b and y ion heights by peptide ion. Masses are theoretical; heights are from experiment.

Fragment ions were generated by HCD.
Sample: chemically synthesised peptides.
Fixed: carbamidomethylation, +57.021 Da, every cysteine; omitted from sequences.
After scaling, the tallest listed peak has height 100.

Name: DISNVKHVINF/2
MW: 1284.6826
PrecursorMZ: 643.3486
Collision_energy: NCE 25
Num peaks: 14
166.086 20 y1
229.118 30 b2
280.129 100 y2
393.213 20 y3
447.246 30 b8++
503.788 30 b9++
529.293 70 y9++
560.809 80 b10++
585.835 20 y10++
629.341 10 y5
757.436 30 y6
893.484 50 b8
1006.568 80 b9
1057.579 30 y9

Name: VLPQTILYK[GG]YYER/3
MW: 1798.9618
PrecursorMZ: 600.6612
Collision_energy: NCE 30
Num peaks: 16
175.119 16 y1
213.160 38 b2
304.162 11 y2
436.717 12 y5++
467.225 32 y3
518.248 17 y6++
574.790 8 y7++
630.288 75 y4
681.856 14 y9++
745.886 5 y10++
794.412 100 y11++
872.426 26 y5
1035.489 36 y6
1148.573 30 y7
1261.658 10 y8
1362.705 25 y9

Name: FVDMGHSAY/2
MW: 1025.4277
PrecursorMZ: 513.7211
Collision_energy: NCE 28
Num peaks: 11
182.081 16 y1
247.144 27 b2
253.118 1 y2
362.171 10 b3
477.209 6 y4
534.231 10 y5
665.271 14 y6
774.324 2 b7
780.298 100 y7
845.361 5 b8
879.367 17 y8

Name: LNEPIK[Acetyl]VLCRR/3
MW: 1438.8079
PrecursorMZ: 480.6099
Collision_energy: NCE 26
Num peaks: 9
175.119 3 y1
228.134 19 b2
352.205 2 y5++
357.177 6 b3
437.258 5 y6++
493.800 12 y7++
542.326 100 y8++
606.848 76 y9++
663.869 71 y10++

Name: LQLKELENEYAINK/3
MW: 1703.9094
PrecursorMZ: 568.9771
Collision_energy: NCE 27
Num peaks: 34
147.113 10 y1
242.150 94 b2
261.156 46 y2
304.674 9 y5++
306.689 1 b5++
355.234 11 b3
363.231 3 b6++
369.195 1 y6++
374.240 24 y3
426.217 9 y7++
427.753 9 b7++
445.277 54 y4
483.329 2 b4
484.774 9 b8++
547.280 1 y9++
549.295 16 b9++
608.340 73 y5
612.372 7 b5
630.827 3 b10++
666.346 2 b11++
675.849 23 y11++
725.456 8 b6
732.391 100 y12++
737.383 20 y6
779.909 6 b13++
796.420 19 y13++
851.426 22 y7
854.498 13 b7
968.541 4 b8
980.468 4 y8
1093.552 3 y9
1097.584 6 b9
1222.595 7 y10
1331.684 1 b11

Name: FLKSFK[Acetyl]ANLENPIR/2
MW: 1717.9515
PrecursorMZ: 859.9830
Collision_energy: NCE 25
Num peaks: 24
175.119 22 y1
261.160 9 b2
385.256 20 y3
389.255 13 b3
476.287 14 b4
499.299 20 y4
623.355 9 b5
628.341 16 y5
729.907 100 y12++
741.425 9 y6
786.449 11 y13++
793.461 19 b6
855.468 21 y7
864.498 10 b7
926.505 40 y8
978.541 3 b8
1091.625 7 b9
1096.611 27 y9
1220.667 8 b10
1243.679 26 y10
1330.711 74 y11
1334.710 13 b11
1458.806 8 y12
1544.847 3 b13

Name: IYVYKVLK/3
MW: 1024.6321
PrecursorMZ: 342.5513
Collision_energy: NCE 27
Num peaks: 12
147.113 18 y1
260.197 16 y2
277.155 9 b2
325.715 7 y5++
359.265 20 y3
375.250 21 y6++
376.223 1 b3
456.781 35 y7++
487.360 22 y4
650.424 100 y5
749.492 22 y6
766.450 4 b6

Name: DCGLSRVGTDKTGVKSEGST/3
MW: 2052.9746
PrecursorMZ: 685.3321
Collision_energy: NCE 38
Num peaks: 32
120.066 100 y1
207.098 29 y2
276.065 81 b2
333.086 81 b3
393.162 5 y4
446.170 6 b4
480.194 6 y5
497.264 4 y10++
533.202 4 b5
608.289 60 y6
645.809 23 b12++
674.320 11 b13++
689.304 26 b6
707.357 10 y7
723.854 4 b14++
761.397 7 y15++
764.378 44 y8
787.901 9 b15++
788.372 17 b7
804.913 19 y16++
831.417 11 b16++
845.393 15 b8
861.455 9 y17++
865.426 39 y9
889.966 45 y18++
895.939 6 b17++
946.441 31 b9
967.965 5 b19++
993.521 12 y10
1061.468 57 b10
1189.563 13 b11
1446.701 4 b14

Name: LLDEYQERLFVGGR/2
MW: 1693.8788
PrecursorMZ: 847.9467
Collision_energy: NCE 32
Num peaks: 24
175.119 13 y1
227.175 9 b2
232.140 3 y2
289.162 13 y3
342.202 11 b3
388.230 8 y4
402.746 12 y7++
467.267 2 y8++
471.245 5 b4
531.296 2 y9++
535.299 9 y5
612.828 28 y10++
634.308 1 b5
648.383 11 y6
677.349 100 y11++
734.863 10 y12++
791.405 4 y13++
804.484 4 y7
1047.510 4 b8
1160.595 2 b9
1307.663 4 b10
1406.731 4 b11
1463.753 1 b12
1520.774 4 b13

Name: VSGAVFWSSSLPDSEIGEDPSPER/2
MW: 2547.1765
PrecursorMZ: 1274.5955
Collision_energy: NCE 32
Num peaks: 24
175.119 5 y1
187.108 1 b2
244.129 4 b3
315.166 26 b4
401.214 6 y3
414.235 7 b5
561.303 8 b6
585.299 100 y5
700.326 7 y6
747.382 7 b7
829.369 1 y7
834.414 3 b8
886.390 9 y8
999.474 6 y9
1121.563 2 b11
1128.517 2 y10
1215.549 9 y11
1330.576 1 y12
1427.629 42 y13
1540.713 5 y14
1627.745 4 y15
1714.777 5 y16
1801.809 7 y17
1987.888 3 y18

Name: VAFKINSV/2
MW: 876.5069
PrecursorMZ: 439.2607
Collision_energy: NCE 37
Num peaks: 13
118.086 51 y1
171.113 100 b2
205.118 49 y2
318.181 13 b3
319.161 19 y3
432.245 7 y4
446.276 7 b4
559.360 10 b5
560.340 46 y5
673.403 4 b6
707.409 32 y6
760.435 7 b7
778.446 15 y7

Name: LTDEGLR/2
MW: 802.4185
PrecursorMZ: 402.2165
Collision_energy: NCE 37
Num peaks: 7
175.119 47 y1
215.139 7 b2
288.203 3 y2
345.224 54 y3
474.267 100 y4
589.294 74 y5
690.342 66 y6

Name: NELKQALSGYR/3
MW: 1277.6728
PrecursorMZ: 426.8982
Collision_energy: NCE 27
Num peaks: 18
175.119 5 y1
241.622 6 y4++
244.093 10 b2
298.164 2 y5++
338.182 5 y2
342.687 3 b6++
357.177 5 b3
395.204 22 y3
461.759 9 y8++
482.236 100 y4
485.272 2 b4
518.301 9 y9++
582.822 2 y10++
595.320 15 y5
613.330 4 b5
666.357 12 y6
684.367 17 b6
794.416 14 y7